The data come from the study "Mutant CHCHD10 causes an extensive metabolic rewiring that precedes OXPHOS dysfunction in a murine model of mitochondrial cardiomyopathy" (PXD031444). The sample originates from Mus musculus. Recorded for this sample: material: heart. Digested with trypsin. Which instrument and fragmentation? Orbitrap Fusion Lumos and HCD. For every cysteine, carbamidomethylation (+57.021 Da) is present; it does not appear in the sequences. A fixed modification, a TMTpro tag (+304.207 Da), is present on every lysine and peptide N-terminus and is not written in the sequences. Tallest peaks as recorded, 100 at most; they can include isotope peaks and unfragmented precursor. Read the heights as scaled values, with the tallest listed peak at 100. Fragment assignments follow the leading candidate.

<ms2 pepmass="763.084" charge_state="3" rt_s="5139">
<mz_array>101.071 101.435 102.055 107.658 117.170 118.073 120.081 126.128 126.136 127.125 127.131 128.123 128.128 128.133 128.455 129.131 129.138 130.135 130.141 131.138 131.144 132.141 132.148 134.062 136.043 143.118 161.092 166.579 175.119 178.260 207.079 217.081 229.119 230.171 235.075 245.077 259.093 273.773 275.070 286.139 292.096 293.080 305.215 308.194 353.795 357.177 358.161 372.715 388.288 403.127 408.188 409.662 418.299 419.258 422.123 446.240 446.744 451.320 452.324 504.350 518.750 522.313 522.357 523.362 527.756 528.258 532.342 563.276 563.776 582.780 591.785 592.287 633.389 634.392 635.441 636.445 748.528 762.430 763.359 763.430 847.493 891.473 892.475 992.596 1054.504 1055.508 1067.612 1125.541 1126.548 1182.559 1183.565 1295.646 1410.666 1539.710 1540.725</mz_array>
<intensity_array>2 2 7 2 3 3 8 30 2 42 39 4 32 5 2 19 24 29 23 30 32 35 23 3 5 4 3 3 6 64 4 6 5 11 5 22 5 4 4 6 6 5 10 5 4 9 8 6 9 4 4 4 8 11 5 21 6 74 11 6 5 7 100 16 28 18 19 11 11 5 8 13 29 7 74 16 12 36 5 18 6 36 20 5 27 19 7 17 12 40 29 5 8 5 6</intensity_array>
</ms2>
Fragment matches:
| m/z | ion |
|---|---|
| 451.320 | y1 +K |
| 522.357 | y2 +A |
| 635.441 | y3 +I |
| 748.528 | y4 +I |
| 992.596 | y6 +DE |
| 419.258 | b1 +N |
| 532.342 | b2 +L |
| 633.389 | b3 +T |
| 891.473 | b5 +EE |
| 1054.504 | b6 +M(diox) |
| 1125.541 | b7 +A |
| 1182.559 | b8 +G |
| 1295.646 | b9 +L |
| 1410.666 | b10 +D |
| 1539.710 | b11 +E |
| 504.350 | a2 |
| 207.079 | int M(diox)A-28 |
| 217.081 | int DE-28 |
| 229.119 | int LD |
| 235.075 | int M(diox)A |
| 245.077 | int DE |
| 259.093 | int EE |
| 275.070 | int EM(diox)-18 |
| 286.139 | int GLD |
| 292.096 | int M(diox)AG |
| 293.080 | int EM(diox) |
| 357.177 | int AGLD |
| 358.161 | int LDE |
| 422.123 | int EEM(diox) |
| 102.055 | Imm-E |
| 305.215 | cleaved tag |
| 126.128 | reporter |
| 126.136 | reporter |
| 127.125 | reporter |
| 127.131 | reporter |
| 128.123 | reporter |
| 128.128 | reporter |
| 128.133 | reporter |
| 129.131 | reporter |
| 129.138 | reporter |
| 130.135 | reporter |
| 130.141 | reporter |
| 131.138 | reporter |
| 131.144 | reporter |
| 132.141 | reporter |
| 132.148 | reporter |
| 452.324 | y1 iso1 |
| 523.362 | y2 iso1 |
| 634.392 | b3 iso1 |
| 636.445 | y3 iso1 |
| 892.475 | b5 iso1 |
| 1055.508 | b6 iso1 |
| 1126.548 | b7 iso1 |
| 1183.565 | b8 iso1 |
| 1540.725 | b11 iso1 |
Candidates, best first:
1) NLTEEM(diox)AGLDEIIAK (0.90)
Calculated mass: 2286.2274 Da
Explained intensity: 74%
Bond coverage: 13 of 14
Protein: Myosin-6 (Myh6, Q02566)
Location: 979-993
Species: Mus musculus